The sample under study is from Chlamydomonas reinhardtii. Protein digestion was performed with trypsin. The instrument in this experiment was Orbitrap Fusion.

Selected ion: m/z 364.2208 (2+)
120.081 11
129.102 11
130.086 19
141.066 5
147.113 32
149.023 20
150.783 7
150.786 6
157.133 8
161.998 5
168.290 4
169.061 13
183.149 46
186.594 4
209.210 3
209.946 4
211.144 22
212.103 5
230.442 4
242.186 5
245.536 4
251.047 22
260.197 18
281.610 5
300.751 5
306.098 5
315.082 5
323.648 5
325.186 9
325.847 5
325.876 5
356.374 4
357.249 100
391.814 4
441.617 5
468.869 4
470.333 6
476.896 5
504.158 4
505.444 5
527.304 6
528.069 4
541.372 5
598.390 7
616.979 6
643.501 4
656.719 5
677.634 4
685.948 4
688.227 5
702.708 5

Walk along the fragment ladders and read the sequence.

The precursor ion (m/z 364.2208, charge 2+) has a neutral mass of 726.427 Da.

y series, read from the C-terminus, starting from water plus a proton (19.018):
y1 147.113: +128.095 = K
y2 260.197: +113.084 = L/I
y3 357.249: +97.052 = P
y4 470.333: +113.084 = L/I
y5 541.372: +71.039 = A
y6 598.390: +57.018 = G
From the last y ion to the whole peptide (MH+): 129.04 = E

The spectrum matches EGALPLK, whose calculated mass is 726.428 Da. Telling L from I takes more than these masses.

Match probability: 99%
Assigned peaks:
129.10 → y1-H2O
130.09 → y1-NH3
147.11 → y1
169.06 → b2-H2O
242.19 → y2-H2O
260.20 → y2
357.25 → y3
470.33 → y4
541.37 → y5
598.39 → y6